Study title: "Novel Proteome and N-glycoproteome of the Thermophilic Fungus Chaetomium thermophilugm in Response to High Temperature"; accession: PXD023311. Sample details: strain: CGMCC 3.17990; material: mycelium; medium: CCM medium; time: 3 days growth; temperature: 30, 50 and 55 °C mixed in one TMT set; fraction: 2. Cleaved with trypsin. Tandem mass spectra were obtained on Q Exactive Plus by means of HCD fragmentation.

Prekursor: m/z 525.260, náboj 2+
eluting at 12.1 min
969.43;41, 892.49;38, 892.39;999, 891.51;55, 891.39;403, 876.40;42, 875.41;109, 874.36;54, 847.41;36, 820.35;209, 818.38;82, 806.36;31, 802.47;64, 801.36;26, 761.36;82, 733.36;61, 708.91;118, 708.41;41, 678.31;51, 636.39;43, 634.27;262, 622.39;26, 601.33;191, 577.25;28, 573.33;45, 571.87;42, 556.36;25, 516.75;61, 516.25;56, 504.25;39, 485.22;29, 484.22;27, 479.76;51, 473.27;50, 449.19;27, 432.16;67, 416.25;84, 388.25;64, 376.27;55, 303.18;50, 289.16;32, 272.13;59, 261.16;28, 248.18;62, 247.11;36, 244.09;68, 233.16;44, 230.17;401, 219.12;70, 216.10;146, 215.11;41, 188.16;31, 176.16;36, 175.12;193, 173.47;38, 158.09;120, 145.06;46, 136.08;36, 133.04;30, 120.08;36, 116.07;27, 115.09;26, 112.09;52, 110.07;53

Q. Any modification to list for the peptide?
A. Yes. The peptide carries the following: a TMT 6/10/11-plex tag on the N-terminus and carbamidomethylation on C4.

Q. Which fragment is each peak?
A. y1 at 175.12; y3 at 289.16; y4 at 449.19; y5 at 577.25; y6 at 634.27; b1 at 416.25; b2 at 473.27; b3 at 601.33; b4 at 761.36; b5 at 818.38; b6 at 875.41; y1-NH3 at 158.09; y2-NH3 at 215.11; y3-NH3 at 272.13; y4-NH3 at 432.16; a1 at 388.25; a3 at 573.33; a4 at 733.36; a6 at 847.41; prec-H2O 2+ at 516.25; prec-NH3 2+ at 516.75; Imm-R-NH3 at 112.09; Imm-C(cam) at 133.04; tag ion at 230.17

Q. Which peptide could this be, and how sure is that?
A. [+229.1629]-WGQC[+57.0215]GGR
Confidence in the match: firm

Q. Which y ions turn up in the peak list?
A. y1, y3, y4, y5 and y6.